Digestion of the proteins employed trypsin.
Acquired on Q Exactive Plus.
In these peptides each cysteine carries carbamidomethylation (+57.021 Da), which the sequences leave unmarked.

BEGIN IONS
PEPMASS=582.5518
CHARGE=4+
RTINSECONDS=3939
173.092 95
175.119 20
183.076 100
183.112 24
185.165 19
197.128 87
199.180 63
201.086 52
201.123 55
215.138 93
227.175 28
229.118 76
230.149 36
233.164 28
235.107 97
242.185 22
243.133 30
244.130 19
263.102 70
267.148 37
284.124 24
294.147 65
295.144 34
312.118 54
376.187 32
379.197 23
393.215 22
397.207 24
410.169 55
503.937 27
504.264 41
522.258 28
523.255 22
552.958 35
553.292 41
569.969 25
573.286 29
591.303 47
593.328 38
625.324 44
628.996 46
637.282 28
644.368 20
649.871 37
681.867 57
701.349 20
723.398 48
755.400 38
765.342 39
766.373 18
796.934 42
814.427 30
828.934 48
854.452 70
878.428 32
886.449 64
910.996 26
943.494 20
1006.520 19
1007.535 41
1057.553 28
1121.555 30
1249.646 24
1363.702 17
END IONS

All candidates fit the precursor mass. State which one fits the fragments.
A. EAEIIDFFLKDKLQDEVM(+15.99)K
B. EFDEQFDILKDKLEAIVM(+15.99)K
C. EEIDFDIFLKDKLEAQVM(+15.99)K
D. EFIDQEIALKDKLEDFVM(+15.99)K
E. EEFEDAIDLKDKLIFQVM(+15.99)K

Answer: A

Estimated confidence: 99%
Interpreted peaks: 183.076 -> b2-H2O, 173.092 -> a2, 854.452 -> y14-CH4SO^2, 294.147 -> y2, 886.449 -> y14^2, 681.867 -> y11^2, 410.169 -> int DFF, 312.118 -> b3-H2O, 201.086 -> b2, 828.934 -> y13^2, 723.398 -> y12-CH4SO^2, 591.303 -> y14^3, 628.996 -> y15^3, 625.324 -> y10^2, 796.934 -> y13-CH4SO^2, 553.292 -> y13^3 isotope, 765.342 -> y6, 755.400 -> y12^2, 593.328 -> y10-CH4SO^2, 649.871 -> y11-CH4SO^2, 230.149 -> y2-CH4SO, 552.958 -> y13^3, 376.187 -> y3-NH3, 878.428 -> y7, 814.427 -> y7-CH4SO, 1121.555 -> y9, 573.286 -> y5-CH4SO, 1057.553 -> y9-CH4SO, 522.258 -> y4, 637.282 -> y5, 503.937 -> y12^3, 1249.646 -> y10, 523.255 -> int IDFF, 393.215 -> y3, 701.349 -> y6-CH4SO, 1006.520 -> y8